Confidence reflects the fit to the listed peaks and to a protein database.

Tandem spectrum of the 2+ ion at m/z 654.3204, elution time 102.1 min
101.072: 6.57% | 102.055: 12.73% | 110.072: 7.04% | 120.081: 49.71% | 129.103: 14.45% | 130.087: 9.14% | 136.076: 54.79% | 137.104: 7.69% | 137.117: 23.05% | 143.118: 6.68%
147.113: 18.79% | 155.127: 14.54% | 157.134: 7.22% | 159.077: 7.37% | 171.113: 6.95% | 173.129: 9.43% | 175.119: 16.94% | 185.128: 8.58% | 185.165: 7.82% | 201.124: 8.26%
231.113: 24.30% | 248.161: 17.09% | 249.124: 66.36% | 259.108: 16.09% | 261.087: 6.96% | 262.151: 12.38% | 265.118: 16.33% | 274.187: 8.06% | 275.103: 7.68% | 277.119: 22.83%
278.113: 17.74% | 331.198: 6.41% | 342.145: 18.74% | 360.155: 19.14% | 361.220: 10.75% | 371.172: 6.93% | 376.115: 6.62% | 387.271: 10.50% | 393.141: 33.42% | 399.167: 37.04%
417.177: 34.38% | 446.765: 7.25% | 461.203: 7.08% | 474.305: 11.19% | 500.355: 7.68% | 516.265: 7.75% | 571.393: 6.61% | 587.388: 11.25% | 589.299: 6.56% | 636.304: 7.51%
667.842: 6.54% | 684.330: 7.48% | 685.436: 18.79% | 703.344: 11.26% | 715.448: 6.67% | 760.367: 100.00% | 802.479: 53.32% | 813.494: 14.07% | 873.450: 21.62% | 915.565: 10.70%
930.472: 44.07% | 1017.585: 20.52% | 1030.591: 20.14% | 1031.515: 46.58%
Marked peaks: y1 +K = 147.11, y2 +T = 248.16, y4 +C(+125.05)L = 589.30, y5 +N = 703.34, y6 +G = 760.37, y7 +L = 873.45, y8 +G = 930.47, y9 +T = 1031.52, y9 2+ = 516.27, b2 +EF = 277.12, y1-H2O = 129.10, y1-NH3 = 130.09, b2-H2O = 259.11, b3-H2O = 360.16, b4-H2O = 417.18, a1 = 102.06, a2 = 249.12, int GL-CO = 143.12, int TG = 159.08, int GL = 171.11, F immonium = 120.08
ID: EFTGLGNC(+125.05)LTK, high
Chemical formula: C57H90N14O19S
Calculated mass: 1306.6227 Da
Mass error: +2.7 ppm
Explained intensity: 47%
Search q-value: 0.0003
Species: Drosophila melanogaster
Another precursor seems to contribute: YNDISQLLVSR [z=2] - y1 = 175.12, y2 = 262.15, b2 = 278.11, y3 = 361.22, b3 = 393.14, y4 = 474.31, y5 = 587.39, y6 = 715.45, y7 = 802.48, y8 = 915.57, y9 = 1030.59

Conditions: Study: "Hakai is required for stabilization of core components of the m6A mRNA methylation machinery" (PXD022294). Derived from Drosophila melanogaster. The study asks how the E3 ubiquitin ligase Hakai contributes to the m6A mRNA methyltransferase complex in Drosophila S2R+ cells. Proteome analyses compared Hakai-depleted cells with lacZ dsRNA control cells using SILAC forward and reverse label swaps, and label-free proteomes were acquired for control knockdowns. Sample conditions: strain: S2R+; material: cells; silac mix: Hakai knockdown (heavy) vs lacZ control knockdown (light), forward. The digesting enzyme was trypsin. The measurements used Q Exactive Plus as the mass spectrometer and HCD for fragmentation.